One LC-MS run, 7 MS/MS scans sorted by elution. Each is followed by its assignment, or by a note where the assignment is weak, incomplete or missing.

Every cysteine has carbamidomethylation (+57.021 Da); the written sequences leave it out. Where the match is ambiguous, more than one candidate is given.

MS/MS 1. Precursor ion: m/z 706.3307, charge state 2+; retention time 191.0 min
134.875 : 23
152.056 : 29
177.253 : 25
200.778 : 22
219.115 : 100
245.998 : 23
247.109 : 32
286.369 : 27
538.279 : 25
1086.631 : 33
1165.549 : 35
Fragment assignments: {"a2": 219.115, "b2": 247.109, "y12": 1165.549}
First choice: M(ox)VSDATGQM(ox)VAAAK (uncertain)
Precursor neutral mass: 1410.647 Da

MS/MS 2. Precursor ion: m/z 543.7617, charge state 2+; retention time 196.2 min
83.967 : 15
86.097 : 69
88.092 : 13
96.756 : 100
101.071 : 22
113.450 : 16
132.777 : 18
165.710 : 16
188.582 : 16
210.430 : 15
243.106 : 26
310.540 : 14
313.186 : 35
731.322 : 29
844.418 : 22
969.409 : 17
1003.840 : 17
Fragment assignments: {"immonium L/I": 86.097, "immonium Q": 101.071, "b2": 243.106, "y7": 731.322, "y8": 844.418}
First choice: NQIDADAPSR (uncertain)
Precursor neutral mass: 1085.509 Da

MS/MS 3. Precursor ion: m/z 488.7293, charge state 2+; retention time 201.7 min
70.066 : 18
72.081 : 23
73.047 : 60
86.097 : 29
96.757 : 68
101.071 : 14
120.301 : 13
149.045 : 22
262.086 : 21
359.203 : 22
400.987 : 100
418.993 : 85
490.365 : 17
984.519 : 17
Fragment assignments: {"immonium P": 70.066, "immonium L/I": 86.097, "immonium Q": 101.071, "b2": 262.086, "y3": 359.203}
First choice: TCQLDPSR (probable)
Calculated mass: 975.4444 Da | Error: -0.3 ppm | Bonds covered: 2 of 7 | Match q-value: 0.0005 | Protein match: Acyltransferase (TRIADDRAFT_63184, B3RM34) | Precursor neutral mass: 975.444 Da

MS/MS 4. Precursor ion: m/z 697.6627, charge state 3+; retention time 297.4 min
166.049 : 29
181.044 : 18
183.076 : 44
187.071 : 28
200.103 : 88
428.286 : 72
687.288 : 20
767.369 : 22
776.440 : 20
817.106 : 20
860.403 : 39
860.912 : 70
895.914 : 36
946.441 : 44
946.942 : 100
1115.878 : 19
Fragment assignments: {"b2-NH3": 183.076, "internal-GE": 187.071, "b2": 200.103, "y4": 428.286, "y14++": 767.369, "y16++": 860.403, "y16++ M+1": 860.912, "y17++": 895.914, "y18++": 946.441, "y18++ M+1": 946.942}
First choice: AQTAGETGEEDEKESTPALK (probable)
Calculated mass: 2089.9651 Da | Error: +0.5 ppm | Bonds covered: 5 of 19 | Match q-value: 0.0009 | Protein match: Uncharacterized protein (TRIADDRAFT_64030, B3S004) | Precursor neutral mass: 2089.966 Da

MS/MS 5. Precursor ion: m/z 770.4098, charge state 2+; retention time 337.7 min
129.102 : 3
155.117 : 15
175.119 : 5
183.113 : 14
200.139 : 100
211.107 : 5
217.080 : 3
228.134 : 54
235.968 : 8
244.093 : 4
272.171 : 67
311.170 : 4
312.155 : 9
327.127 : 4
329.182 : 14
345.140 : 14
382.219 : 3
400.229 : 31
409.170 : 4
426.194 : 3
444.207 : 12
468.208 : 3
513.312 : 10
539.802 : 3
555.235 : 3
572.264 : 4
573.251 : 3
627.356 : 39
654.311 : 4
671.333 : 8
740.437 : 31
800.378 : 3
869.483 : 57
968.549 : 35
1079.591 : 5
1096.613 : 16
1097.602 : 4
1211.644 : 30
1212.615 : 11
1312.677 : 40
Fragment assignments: {"y1": 175.119, "a2": 200.139, "b2-NH3": 211.107, "internal-TD": 217.080, "b2": 228.134, "internal-DQ": 244.093, "y2": 272.171, "b3-H2O": 311.170, "b3-NH3": 312.155, "internal-TDQ-H2O": 327.127, "b3": 329.182, "internal-TDQ": 345.140, "y3-H2O": 382.219, "y3": 400.229, "b4-H2O": 426.194, "b4": 444.207, "y4": 513.312, "y9-H2O++": 539.802, "b5-NH3": 555.235, "b5": 572.264, "y5": 627.356, "b6-NH3": 654.311, "b6": 671.333, "y6": 740.437, "b7": 800.378, "y7": 869.483, "y8": 968.549, "y9-NH3": 1079.591, "y9": 1096.613, "y10": 1211.644, "y11": 1312.677}
First choice: NLTDQVEINLQPR (secure)
Calculated mass: 1538.8053 Da | Error: -0.1 ppm | Bonds covered: 11 of 12 | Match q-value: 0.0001 | Protein match: Hyaluronan/mRNA-binding protein domain-containing protein (TRIADDRAFT_59408, B3S4Z8) | Precursor neutral mass: 1538.805 Da

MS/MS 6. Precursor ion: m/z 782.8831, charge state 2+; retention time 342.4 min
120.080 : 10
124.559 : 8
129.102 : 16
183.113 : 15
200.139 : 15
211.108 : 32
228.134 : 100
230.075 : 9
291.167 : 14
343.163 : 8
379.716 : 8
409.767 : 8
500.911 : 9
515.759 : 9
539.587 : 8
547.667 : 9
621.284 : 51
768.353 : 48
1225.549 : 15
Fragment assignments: {"immonium F": 120.080, "y1-H2O": 129.102, "a2": 200.139, "b2-NH3": 211.108, "b2": 228.134, "internal-ND": 230.075, "y3": 291.167, "internal-LND": 343.163, "y6": 621.284, "y7": 768.353}
First choice: LNLNDNIFSQDGSK (probable)
Calculated mass: 1563.7529 Da | Error: -0.8 ppm | Bonds covered: 4 of 13 | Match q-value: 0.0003 | Protein match: Ran-GTPase activating protein 1 C-terminal domain-containing protein (TRIADDRAFT_56415, B3RY26) | Precursor neutral mass: 1563.752 Da

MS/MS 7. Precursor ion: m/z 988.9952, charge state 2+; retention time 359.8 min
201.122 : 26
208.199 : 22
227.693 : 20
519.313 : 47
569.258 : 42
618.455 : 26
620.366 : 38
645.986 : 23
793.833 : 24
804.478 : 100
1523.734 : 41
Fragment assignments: {"internal-SL": 201.122, "y5": 519.313, "b5": 569.258, "y6": 620.366, "y8": 804.478, "y14": 1523.734}
First choice: (pyro)-QDVKDFDENVALTTASLK (probable)
Calculated mass: 1975.9739 Da | Error: +1.0 ppm | Bonds covered: 5 of 17 | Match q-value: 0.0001 | Protein match: Caveolin (TRIADDRAFT_56887, B3RWV2) | Precursor neutral mass: 1975.976 Da

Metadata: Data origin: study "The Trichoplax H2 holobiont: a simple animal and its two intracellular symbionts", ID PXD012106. organism=Trichoplax sp. H2. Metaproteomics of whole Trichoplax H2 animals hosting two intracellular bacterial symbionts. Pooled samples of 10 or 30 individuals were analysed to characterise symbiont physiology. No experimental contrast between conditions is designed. Experimental condition: material: whole animals. Digested with trypsin. The instrument in this experiment was Q Exactive; ions were fragmented by HCD.